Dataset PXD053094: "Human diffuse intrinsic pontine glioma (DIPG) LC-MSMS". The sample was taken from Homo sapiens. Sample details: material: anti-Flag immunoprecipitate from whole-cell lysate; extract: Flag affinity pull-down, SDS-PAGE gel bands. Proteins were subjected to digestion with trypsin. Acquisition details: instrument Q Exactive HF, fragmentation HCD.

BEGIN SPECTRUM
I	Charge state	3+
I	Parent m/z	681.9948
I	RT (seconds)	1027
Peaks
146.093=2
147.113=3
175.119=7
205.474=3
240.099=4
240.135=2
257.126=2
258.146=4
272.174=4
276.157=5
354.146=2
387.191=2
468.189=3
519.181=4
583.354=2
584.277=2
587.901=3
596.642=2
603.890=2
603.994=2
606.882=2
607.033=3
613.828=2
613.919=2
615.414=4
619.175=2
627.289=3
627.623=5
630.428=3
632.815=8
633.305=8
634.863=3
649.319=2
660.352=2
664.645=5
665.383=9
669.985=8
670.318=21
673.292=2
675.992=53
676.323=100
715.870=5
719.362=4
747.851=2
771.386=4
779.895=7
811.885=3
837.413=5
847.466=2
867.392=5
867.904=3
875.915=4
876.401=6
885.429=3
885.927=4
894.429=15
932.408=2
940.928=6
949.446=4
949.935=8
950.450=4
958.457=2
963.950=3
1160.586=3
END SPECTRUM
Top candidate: QQNDQNRPSEKGEKEEK
Probability: 99%
Other candidates: none
PTMs: none
Theoretical neutral mass: 2042.9617 Da
Precursor error: +0.4 ppm
Matched intensity: 62%
Bond coverage: 10 of 16
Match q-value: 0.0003
Precursor neutral mass: 2042.963 Da
Residues the ladder does not order: N6-R7, P8-E10, G12-E15
Fragment assignments: [(147.113, "y1"), (240.099, "b2-NH3"), (257.126, "b2"), (258.146, "y2-H2O"), (276.157, "y2"), (354.146, "b3-NH3"), (387.191, "y3-H2O"), (468.189, "b4-H2O"), (675.992, "parent-H2O 3+"), (676.323, "parent-NH3 3+"), (715.870, "y12 2+"), (719.362, "y6"), (771.386, "y13-NH3 2+"), (779.895, "y13 2+"), (811.885, "b14-NH3 2+"), (837.413, "y14 2+"), (847.466, "y7"), (875.915, "b15-H2O 2+"), (876.401, "b15-NH3 2+"), (885.429, "y15-H2O 2+"), (885.927, "y15-NH3 2+"), (894.429, "y15 2+"), (940.928, "b16-NH3 2+"), (949.446, "b16 2+"), (958.457, "y16 2+"), (1160.586, "y10")]